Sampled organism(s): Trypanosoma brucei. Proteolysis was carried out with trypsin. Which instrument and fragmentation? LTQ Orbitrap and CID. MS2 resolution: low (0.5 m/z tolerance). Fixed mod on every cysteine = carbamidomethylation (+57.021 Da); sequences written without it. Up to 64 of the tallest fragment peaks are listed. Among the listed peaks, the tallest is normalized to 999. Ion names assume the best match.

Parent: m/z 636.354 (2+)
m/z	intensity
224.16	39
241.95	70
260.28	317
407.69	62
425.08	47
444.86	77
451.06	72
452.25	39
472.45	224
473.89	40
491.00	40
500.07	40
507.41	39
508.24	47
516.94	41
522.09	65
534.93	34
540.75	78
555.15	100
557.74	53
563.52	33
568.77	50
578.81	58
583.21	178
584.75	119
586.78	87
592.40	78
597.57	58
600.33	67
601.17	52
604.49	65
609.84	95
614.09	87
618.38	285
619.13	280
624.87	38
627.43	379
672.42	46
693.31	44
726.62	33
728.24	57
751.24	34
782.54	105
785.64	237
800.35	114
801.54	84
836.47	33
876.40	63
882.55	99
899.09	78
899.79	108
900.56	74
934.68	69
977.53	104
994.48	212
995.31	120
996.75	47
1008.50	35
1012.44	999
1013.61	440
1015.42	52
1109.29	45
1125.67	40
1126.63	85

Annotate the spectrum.
472.45 y4, 600.33 y5 +Q, 785.64 y7 +GK, 899.79 y8 +N, 672.42 b7, 800.35 b8 +Q, 1125.67 b11 +PDI, 882.55 y8-NH3, 782.54 b8-H2O, 994.48 b10-H2O, 260.28 y2 or b3, 1012.44 y9 or b10, 627.43 prec-H2O++, 995.31 b10-H2O isotope

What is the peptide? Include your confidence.
1. GTTLNGKQPDIK: secure, 99%